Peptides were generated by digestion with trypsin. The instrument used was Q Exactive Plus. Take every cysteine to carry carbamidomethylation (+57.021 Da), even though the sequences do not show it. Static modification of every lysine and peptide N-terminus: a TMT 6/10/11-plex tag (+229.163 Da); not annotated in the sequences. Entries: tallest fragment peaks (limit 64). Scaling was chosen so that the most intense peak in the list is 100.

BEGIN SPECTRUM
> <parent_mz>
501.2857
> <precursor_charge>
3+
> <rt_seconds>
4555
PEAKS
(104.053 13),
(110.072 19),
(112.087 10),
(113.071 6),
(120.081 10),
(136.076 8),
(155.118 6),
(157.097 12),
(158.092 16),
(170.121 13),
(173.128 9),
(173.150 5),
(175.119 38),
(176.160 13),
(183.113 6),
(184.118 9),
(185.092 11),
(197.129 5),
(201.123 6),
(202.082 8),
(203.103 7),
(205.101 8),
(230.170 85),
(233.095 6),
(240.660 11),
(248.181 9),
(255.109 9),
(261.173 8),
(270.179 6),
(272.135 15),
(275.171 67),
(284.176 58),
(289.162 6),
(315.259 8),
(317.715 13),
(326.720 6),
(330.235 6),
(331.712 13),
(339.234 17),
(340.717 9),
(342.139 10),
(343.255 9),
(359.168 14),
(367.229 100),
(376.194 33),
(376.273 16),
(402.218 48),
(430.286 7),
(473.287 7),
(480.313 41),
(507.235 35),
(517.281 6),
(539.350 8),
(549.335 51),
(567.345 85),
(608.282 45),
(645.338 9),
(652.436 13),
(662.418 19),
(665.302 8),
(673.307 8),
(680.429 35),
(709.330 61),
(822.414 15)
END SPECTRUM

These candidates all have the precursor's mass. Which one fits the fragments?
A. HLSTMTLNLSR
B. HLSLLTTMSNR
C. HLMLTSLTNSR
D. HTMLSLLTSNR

Option B. The matched b and y ions number 7 for A, 15 for B, 6 for C and 5 for D.

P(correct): 0.99
Labelled peaks: 175.12 -> y(1), 289.16 -> y(2), 376.19 -> y(3), 507.24 -> y(4), 608.28 -> y(5), 709.33 -> y(6), 822.41 -> y(7), 367.23 -> b(1), 184.12 -> b(1)^2, 480.31 -> b(2), 240.66 -> b(2)^2, 567.35 -> b(3), 284.18 -> b(3)^2, 680.43 -> b(4), 340.72 -> b(4)^2, 158.09 -> y(1)-NH3, 272.14 -> y(2)-NH3, 359.17 -> y(3)-NH3, 549.34 -> b(3)-H2O, 275.17 -> b(3)-H2O^2, 662.42 -> b(4)-H2O, 331.71 -> b(4)-H2O^2, 339.23 -> a(1), 539.35 -> a(3), 652.44 -> a(4), 173.13 -> int LS-CO, 183.11 -> int LS-H2O, 185.09 -> int TT-H2O, 201.12 -> int LS, 202.08 -> int SN, 203.10 -> int TT, 205.10 -> int TM-CO, 233.10 -> int TM, 104.05 -> imm M, 110.07 -> imm H, 112.09 -> imm R-NH3, 230.17 -> cleaved tag